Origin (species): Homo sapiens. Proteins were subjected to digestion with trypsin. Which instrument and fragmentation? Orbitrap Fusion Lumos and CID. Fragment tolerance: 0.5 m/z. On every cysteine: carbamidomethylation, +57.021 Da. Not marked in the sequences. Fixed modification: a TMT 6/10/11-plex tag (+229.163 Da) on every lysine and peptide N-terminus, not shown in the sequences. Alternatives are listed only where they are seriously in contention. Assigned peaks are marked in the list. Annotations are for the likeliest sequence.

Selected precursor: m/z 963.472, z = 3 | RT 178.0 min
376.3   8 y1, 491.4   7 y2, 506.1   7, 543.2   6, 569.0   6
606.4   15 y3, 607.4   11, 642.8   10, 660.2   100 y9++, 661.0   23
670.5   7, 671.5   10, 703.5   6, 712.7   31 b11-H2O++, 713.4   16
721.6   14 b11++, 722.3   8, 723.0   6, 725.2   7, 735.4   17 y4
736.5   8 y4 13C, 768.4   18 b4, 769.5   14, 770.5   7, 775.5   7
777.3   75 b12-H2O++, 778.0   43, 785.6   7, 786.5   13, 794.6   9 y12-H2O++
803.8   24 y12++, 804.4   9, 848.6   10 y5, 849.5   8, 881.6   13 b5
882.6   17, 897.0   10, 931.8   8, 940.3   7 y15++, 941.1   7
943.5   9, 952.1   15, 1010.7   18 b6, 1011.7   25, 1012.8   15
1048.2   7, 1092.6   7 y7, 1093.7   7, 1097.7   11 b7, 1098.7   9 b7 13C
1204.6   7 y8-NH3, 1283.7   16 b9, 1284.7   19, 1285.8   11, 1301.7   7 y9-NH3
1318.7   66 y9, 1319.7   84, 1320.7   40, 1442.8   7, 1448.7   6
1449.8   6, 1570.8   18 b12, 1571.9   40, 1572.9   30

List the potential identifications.
LYYVLESGEGTEPEDELEDDK
Assignment confidence: near certain, 99%
Close rivals: none close

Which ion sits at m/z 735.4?
Peak m/z 735.4 -> y4: the last 4 residues (EDDK), charge 1+.